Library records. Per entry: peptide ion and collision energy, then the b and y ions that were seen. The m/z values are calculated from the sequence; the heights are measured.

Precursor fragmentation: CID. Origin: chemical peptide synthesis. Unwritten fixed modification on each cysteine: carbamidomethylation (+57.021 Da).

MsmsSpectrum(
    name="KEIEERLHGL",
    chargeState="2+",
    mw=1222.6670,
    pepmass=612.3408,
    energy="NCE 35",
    ions=[(189.123, 1, "y2"), (258.145, 6, "b2"), (298.187, 1, "y5++"), (315.161, 1, "b5++"), (326.182, 13, "y3"), (362.709, 2, "y6++"), (371.229, 6, "b3"), (393.211, 1, "b6++"), (427.230, 3, "y7++"), (439.266, 5, "y4"), (483.772, 15, "y8++"), (500.271, 11, "b4"), (518.283, 100, "b8++"), (546.793, 49, "b9++"), (548.293, 28, "y9++"), (595.367, 42, "y5"), (629.314, 3, "b5"), (724.410, 30, "y6"), (785.415, 7, "b6"), (853.453, 38, "y7"), (898.499, 16, "b7"), (966.537, 56, "y8"), (1035.558, 2, "b8"), (1092.580, 1, "b9"), (1095.579, 33, "y9")]
)

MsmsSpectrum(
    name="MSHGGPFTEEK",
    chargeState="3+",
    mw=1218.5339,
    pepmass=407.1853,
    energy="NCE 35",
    ions=[(147.113, 5, "y1"), (203.103, 1, "y3++"), (207.084, 1, "b4++"), (219.080, 2, "b2"), (235.594, 1, "b5++"), (253.626, 11, "y4++"), (276.155, 26, "y2"), (284.121, 7, "b6++"), (327.161, 1, "y5++"), (356.139, 17, "b3"), (357.655, 18, "b7++"), (375.687, 16, "y6++"), (413.160, 1, "b4"), (432.709, 3, "y8++"), (470.182, 9, "b5"), (472.700, 10, "b9++"), (501.238, 4, "y9++"), (506.246, 55, "y4"), (537.221, 7, "b10++"), (544.754, 100, "y10++"), (567.234, 5, "b6"), (653.314, 13, "y5"), (714.303, 8, "b7"), (750.367, 1, "y6"), (807.388, 1, "y7"), (815.350, 1, "b8"), (864.410, 2, "y8"), (944.393, 1, "b9")]
)

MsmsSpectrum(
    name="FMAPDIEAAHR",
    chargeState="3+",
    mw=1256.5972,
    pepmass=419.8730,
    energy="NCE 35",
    ions=[(156.593, 1, "y2++"), (175.119, 1, "y1"), (192.111, 1, "y3++"), (227.630, 1, "y4++"), (279.116, 13, "b2"), (292.151, 1, "y5++"), (312.178, 1, "y2"), (348.693, 3, "y6++"), (350.153, 4, "b3"), (383.215, 3, "y3"), (406.206, 3, "y7++"), (447.206, 1, "b4"), (454.733, 26, "y8++"), (490.251, 100, "y9++"), (542.250, 1, "b10++"), (555.772, 22, "y10++"), (562.233, 3, "b5"), (583.295, 4, "y5"), (675.317, 2, "b6"), (696.379, 1, "y6"), (804.360, 1, "b7"), (811.406, 1, "y7"), (875.397, 1, "b8"), (908.458, 1, "y8"), (946.434, 1, "b9"), (979.496, 1, "y9")]
)